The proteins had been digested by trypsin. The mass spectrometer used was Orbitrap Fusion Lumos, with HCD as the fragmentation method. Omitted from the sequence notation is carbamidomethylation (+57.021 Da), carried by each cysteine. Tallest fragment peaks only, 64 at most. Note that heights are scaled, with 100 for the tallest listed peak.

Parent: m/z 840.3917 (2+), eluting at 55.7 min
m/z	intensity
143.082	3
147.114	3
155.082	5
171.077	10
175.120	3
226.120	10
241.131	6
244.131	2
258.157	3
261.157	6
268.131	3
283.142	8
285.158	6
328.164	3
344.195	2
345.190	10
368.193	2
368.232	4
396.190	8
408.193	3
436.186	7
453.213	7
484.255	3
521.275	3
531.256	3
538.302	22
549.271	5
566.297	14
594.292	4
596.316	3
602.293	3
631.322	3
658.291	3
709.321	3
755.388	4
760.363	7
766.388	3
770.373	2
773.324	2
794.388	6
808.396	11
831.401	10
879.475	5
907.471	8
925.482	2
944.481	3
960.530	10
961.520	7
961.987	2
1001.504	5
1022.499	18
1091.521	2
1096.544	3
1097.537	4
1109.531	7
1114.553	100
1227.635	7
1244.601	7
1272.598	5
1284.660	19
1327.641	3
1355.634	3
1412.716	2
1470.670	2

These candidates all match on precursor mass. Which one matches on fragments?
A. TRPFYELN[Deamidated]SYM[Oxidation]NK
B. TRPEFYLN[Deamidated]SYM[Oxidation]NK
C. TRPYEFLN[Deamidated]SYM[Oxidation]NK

(B)
In terms of matched b and y ions, the counts are 11 for A, 13 for B and 11 for C.

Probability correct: 99%
Peak labels: {"y1": 147.114, "b2-NH3": 241.131, "y2-NH3": 244.131, "b2": 258.157, "y2": 261.157, "y3-CH4SO": 344.195, "y3": 408.193, "b4": 484.255, "y5-CH4SO": 594.292, "b5": 631.322, "y5": 658.291, "y6-CH4SO": 709.321, "a6": 766.388, "y6": 773.324, "b6": 794.388, "precursor-CH4SO++": 808.396, "a7": 879.475, "b7": 907.471, "b8": 1022.499, "b9-H2O": 1091.521, "b9": 1109.531, "a10": 1244.601, "b10": 1272.598, "b11-CH4SO": 1355.634}